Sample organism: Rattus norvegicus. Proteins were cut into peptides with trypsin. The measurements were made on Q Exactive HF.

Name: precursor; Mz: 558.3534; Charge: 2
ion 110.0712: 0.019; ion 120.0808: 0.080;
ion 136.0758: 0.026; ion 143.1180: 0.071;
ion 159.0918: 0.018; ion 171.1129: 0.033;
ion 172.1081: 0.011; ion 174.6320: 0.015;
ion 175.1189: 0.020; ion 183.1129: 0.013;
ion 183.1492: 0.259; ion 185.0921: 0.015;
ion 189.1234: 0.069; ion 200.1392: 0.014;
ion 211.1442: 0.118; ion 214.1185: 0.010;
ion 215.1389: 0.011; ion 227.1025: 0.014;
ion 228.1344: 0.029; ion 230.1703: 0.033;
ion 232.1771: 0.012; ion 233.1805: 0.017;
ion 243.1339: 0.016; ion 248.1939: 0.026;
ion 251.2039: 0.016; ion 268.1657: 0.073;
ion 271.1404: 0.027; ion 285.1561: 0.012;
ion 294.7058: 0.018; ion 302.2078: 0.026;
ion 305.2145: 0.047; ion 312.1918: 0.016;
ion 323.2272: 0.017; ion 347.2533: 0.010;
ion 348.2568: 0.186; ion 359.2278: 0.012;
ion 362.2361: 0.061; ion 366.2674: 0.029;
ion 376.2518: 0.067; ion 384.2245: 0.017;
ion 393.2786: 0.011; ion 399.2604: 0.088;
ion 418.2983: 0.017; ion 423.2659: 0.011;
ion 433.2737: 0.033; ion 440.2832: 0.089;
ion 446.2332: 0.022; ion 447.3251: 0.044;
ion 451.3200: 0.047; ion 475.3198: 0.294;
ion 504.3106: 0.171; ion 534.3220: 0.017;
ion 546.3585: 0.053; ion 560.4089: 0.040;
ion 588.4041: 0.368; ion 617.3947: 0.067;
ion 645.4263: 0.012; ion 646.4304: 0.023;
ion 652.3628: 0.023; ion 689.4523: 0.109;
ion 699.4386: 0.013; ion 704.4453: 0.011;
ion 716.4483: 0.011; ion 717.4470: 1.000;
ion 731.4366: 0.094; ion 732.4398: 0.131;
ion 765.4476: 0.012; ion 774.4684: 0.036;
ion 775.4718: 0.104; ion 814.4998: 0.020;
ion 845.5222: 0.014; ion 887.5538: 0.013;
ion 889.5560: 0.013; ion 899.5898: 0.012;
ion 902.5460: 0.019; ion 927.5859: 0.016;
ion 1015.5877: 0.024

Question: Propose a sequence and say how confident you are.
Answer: (tmtpro)-GLLEPLGL
Probability correct: 99%

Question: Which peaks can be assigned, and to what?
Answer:
| m/z | ion |
|---|---|
| 189.1234 | y2+ +GL |
| 302.2078 | y3+ +L |
| 399.2604 | y4+ +P |
| 362.2361 | b1+ +(tmtpro)-G |
| 475.3198 | b2+ +L |
| 588.4041 | b3+ +L |
| 717.4470 | b4+ +E |
| 814.4998 | b5+ +P |
| 927.5859 | b6+ +L |
| 171.1129 | y2-H2O+ |
| 699.4386 | b4-H2O+ |
| 447.3251 | a2+ |
| 560.4089 | a3+ |
| 689.4523 | a4+ |
| 899.5898 | a6+ |
| 183.1492 | int(PL-CO) |
| 211.1442 | int(PL) |
| 215.1389 | int(LE-CO) |
| 227.1025 | int(EP) |
| 243.1339 | int(LE) |
| 268.1657 | int(PLG) |
| 305.2145 | cleaved tag |

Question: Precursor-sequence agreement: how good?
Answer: m/z calculated: 558.3534. Resulting error: 0.0 ppm.

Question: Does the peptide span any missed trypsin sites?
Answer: Missed sites: 0.